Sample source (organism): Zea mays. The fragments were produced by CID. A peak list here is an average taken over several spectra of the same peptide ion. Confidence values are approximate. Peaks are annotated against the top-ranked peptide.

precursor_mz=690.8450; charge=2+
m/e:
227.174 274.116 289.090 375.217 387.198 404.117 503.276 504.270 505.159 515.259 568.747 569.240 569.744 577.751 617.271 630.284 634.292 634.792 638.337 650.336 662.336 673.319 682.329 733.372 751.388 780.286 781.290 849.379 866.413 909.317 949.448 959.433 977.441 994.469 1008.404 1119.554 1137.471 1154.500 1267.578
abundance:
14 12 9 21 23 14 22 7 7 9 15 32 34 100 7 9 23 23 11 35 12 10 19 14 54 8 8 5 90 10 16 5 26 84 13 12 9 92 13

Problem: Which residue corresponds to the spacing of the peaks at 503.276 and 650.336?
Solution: gap=147.060; residue=phenylalanine (F); residue mass=147.068

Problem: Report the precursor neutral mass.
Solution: In daltons, 1379.675, from (m/z − 1.00728) × 2.

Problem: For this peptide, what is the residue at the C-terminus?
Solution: It is lysine (K).

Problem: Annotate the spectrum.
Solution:
y3: 375.217
y4: 503.276
y5: 650.336
y6: 751.388
y7: 866.413
y8: 994.469
y9: 1154.500
y9++: 577.751
y10: 1267.578
y10++: 634.292
b2: 227.174
b3: 387.198
b4: 515.259
b5: 630.284
y6-H2O: 733.372
y7-NH3: 849.379
y8-NH3: 977.441
y9-NH3: 1137.471
y9-H2O++: 568.747
y9-NH3++: 569.240
prec-NH3++: 682.329
int. LC(+57.02): 274.116
int. C(+57.02)Q: 289.090
int. C(+57.02)QD: 404.117
int. C(+57.02)QDT: 505.159
y9-NH3++ isotope: 569.744
y10++ isotope: 634.792

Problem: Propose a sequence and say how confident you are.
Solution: LLC(+57.02)QDTFQEVK
Confidence in the match: confident, 99%
Next best: none close

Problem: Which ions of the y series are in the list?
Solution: y3, y4, y5, y6, y7, y8, y9 and y10.

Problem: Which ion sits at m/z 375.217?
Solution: m/z 375.217 is due to y3, that is, the last 3 residues (EVK), charge 1+.

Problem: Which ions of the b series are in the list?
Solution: b2, b3, b4 and b5.